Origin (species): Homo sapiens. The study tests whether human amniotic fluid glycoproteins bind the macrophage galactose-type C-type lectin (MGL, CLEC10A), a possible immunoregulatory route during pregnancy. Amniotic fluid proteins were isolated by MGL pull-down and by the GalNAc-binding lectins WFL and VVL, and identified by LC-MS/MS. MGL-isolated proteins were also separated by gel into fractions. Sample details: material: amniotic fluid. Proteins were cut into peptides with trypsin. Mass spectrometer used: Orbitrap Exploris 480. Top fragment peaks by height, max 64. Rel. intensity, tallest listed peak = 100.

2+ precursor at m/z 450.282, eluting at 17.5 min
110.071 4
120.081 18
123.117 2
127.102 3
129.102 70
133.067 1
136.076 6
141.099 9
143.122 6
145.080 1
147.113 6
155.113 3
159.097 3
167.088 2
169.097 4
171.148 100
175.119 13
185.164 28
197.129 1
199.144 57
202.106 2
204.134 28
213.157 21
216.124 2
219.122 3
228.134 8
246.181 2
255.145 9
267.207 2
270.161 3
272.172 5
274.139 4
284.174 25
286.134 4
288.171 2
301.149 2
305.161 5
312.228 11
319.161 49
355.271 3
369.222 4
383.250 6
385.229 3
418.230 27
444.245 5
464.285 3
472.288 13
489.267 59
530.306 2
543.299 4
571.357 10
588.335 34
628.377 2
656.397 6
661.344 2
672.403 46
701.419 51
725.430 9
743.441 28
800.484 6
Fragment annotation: 129.102 = y1-H2O, 147.113 = y1, 171.148 = a2, 199.144 = b2, 301.149 = y2-H2O, 312.228 = b3, 319.161 = y2, 418.230 = y3, 489.267 = y4, 588.335 = y5, 701.419 = y6, 800.484 = y7
Sequence: VVLVAVD[Carbamidomethyl]K, more likely than not